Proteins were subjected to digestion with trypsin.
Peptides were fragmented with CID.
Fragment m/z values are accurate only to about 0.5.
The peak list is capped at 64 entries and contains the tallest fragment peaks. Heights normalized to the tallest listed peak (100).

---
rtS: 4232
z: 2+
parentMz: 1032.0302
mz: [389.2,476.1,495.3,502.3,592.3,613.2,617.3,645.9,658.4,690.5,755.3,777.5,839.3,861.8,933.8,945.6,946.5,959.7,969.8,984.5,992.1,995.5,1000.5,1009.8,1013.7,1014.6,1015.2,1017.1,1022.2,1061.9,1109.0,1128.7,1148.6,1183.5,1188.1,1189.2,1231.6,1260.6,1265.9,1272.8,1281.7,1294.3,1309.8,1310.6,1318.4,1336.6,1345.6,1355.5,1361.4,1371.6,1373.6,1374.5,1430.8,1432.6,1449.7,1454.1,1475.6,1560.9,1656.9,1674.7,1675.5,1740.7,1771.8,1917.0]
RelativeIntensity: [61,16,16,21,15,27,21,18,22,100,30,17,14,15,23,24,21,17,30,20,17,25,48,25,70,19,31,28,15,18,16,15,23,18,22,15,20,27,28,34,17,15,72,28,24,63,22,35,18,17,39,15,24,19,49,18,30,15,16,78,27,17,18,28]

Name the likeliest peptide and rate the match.
#1 ATTIAGVIADEM(ox)AIGMINQK (confidence 99%)

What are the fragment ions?
690.5 is y(6) | 1674.7 is b(17) | 1336.6 is y(12) | 389.2 is y(3) | 1449.7 is y(13) | 1373.6 is b(14) | 1917.0 is b(19) | 1260.6 is b(13) | 1430.8 is b(15) | 502.3 is y(4) | 1432.6 is y(13)-NH3 | 1771.8 is b(18)-NH3 or y(17)-H2O | 1656.9 is b(17)-H2O | 1374.5 is b(14) isotope

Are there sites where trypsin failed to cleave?
Missed cleavages: none.

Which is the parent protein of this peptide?
UPF0210 protein SAMN02745229_00422 (SAMN02745229_00422, A0A1M5SWC4, Butyrivibrio fibrisolvens), residues 379 to 398.

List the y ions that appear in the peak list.
y3, y4, y6, y12 and y13.

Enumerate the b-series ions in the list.
b13, b14, b15, b17 and b19.